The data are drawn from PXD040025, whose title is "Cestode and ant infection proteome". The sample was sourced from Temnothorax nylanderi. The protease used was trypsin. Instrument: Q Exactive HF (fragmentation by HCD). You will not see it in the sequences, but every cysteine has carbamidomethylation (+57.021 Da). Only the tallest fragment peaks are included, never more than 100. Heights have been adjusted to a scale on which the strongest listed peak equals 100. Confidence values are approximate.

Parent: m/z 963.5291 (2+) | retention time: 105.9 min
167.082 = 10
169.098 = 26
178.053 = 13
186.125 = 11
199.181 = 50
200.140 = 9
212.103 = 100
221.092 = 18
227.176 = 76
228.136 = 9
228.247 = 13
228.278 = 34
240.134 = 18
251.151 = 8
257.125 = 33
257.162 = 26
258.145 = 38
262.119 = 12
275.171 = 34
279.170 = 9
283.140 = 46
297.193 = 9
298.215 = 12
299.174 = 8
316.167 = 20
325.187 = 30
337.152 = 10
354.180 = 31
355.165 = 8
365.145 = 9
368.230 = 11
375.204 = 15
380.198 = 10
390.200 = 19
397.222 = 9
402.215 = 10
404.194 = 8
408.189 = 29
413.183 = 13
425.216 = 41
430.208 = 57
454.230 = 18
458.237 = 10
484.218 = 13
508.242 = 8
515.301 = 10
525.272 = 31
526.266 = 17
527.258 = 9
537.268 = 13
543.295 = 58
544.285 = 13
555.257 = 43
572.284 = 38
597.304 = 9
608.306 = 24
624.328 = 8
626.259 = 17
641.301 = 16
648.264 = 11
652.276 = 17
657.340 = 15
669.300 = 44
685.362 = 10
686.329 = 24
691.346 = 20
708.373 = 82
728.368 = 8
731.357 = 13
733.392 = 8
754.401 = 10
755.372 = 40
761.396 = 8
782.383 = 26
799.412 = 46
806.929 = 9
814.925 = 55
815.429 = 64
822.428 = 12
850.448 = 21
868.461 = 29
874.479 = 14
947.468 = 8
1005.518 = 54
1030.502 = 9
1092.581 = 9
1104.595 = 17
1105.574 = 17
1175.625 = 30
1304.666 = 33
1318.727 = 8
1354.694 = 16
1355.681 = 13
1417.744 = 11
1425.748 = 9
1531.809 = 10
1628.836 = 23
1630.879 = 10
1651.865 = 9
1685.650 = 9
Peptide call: LLAPNIEAVHLFAFDQK
Chance of being right: 0.99
Mods: none | Chemical formula: C91H140N22O24 | Theoretical neutral mass: 1925.0411 Da | Backbone bonds with an ion: 14 of 16 | Neutral mass: 1925.044 Da
Peak assignments:
275.171: y2
390.200: y3
537.268: y4
608.306: y5
755.372: y6
868.461: y7
1005.518: y8
1104.595: y9
1175.625: y10
1304.666: y11
1417.744: y12
1531.809: y13
1628.836: y14
814.925: y14++
850.448: y15++
227.176: b2
298.215: b3
1651.865: b15
257.162: y2-H2O
258.145: y2-NH3
544.285: y9-NH3++
199.181: a2
283.140: int(APN)
325.187: int(PNI)
454.230: int(PNIE)
525.272: int(PNIEA)
815.429: y14++ isotope